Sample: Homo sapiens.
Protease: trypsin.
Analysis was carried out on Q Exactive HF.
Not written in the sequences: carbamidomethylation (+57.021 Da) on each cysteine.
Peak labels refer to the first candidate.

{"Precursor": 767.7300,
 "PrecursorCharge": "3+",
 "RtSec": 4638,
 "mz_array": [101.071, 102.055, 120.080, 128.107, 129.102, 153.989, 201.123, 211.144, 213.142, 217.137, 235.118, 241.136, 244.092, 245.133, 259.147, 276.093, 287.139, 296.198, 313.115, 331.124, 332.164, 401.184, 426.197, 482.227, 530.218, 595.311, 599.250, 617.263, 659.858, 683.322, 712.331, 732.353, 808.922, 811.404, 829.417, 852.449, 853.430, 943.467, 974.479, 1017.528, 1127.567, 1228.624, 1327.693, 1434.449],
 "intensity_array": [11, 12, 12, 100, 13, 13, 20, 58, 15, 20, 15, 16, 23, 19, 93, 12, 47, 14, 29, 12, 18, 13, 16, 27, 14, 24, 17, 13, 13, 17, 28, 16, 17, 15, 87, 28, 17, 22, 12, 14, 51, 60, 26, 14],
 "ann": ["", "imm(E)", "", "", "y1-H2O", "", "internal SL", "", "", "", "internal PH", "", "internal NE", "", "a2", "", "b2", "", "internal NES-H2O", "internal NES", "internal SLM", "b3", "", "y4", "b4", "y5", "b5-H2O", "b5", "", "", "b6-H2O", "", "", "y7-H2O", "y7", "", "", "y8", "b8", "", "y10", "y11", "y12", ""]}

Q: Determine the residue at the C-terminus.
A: Lysine, i.e. K.

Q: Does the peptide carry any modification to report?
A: Yes, list an acetaldehyde adduct on the N-terminus and oxidation on M2.

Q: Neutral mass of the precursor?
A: 2300.168 Da, i.e. (m/z − 1.00728) × 3.

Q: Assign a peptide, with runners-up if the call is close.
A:
- [Delta:H(2)C(2)]-LM[Oxidation]NESLMLVTALNPHIGYDK, probability 90%

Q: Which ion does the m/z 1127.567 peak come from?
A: The signal at m/z 1127.567 corresponds to y10, namely the last 10 residues (ALNPHIGYDK), charge 1+.

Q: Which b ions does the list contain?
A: b2, b3, b4, b5 and b8.

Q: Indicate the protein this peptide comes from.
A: Fumarate hydratase, mitochondrial (FH, P07954), residues 448 to 467.